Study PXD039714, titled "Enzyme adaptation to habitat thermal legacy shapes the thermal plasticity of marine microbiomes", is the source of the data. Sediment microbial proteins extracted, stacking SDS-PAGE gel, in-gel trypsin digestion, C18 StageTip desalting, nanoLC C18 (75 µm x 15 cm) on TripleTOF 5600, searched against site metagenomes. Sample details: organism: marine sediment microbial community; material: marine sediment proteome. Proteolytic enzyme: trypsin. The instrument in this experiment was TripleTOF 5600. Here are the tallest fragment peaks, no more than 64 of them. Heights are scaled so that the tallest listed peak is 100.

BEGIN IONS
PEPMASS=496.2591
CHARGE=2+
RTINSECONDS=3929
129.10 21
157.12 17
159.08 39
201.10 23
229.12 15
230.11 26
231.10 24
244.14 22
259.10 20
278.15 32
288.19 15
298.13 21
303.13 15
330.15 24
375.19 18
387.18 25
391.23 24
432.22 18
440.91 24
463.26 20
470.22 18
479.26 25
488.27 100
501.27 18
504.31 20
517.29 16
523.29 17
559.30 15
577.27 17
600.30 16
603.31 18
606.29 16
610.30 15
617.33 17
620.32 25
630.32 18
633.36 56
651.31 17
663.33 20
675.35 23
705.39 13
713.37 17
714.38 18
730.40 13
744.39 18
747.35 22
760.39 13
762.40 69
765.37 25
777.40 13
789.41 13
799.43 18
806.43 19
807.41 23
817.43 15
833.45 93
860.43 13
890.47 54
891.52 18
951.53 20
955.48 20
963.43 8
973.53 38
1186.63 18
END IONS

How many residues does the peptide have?
Number of residues: 9.

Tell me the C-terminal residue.
Lysine, written K.

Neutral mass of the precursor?
Neutral mass = 2 × (m/z − 1.00728) = 990.504 Da.

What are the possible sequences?
1. TGAEEIIMK: almost certain

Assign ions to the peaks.
y2 at 278.15, y3 at 391.23, y4 at 504.31, y5 at 633.36, y6 at 762.40, y7 at 833.45, y8 at 890.47, b2 at 159.08, b3 at 230.11, b7 at 714.38, y1-H2O at 129.10, y6-H2O at 744.39

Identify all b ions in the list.
b2, b3 and b7.